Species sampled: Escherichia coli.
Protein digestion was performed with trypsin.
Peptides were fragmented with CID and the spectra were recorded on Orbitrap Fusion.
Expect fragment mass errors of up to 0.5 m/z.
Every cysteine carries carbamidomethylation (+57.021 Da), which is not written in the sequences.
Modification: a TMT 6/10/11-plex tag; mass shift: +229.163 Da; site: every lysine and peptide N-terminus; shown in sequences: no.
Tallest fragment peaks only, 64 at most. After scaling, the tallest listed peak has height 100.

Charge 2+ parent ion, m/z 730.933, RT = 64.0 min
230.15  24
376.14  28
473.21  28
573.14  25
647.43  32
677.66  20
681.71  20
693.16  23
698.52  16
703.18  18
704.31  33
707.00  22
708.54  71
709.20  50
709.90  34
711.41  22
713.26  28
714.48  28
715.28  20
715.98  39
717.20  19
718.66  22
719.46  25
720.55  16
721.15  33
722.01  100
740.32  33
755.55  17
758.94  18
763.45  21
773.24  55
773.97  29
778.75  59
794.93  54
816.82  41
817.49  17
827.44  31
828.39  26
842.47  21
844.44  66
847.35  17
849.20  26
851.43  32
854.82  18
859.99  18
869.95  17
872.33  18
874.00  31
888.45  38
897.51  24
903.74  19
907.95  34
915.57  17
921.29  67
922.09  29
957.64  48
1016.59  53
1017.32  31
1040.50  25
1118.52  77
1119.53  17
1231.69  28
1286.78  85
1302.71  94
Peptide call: LTESLALTIDR
Estimated probability: 99%
Modifications: only the fixed ones; Share of listed intensity explained: 26%; Bonds covered: 7 of 10; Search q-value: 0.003; Organism: Escherichia coli; Measured neutral mass: 1459.851 Da; Stretches of unproven order: S4-L5, T8-D10
Annotated peaks:
573.14  b3
722.01  prec-H2O^2+
773.24  b5
844.44  b6
888.45  y8
957.64  b7
1017.32  y9
1040.50  b8-H2O
1118.52  y10
1119.53  y10 13C
1286.78  b10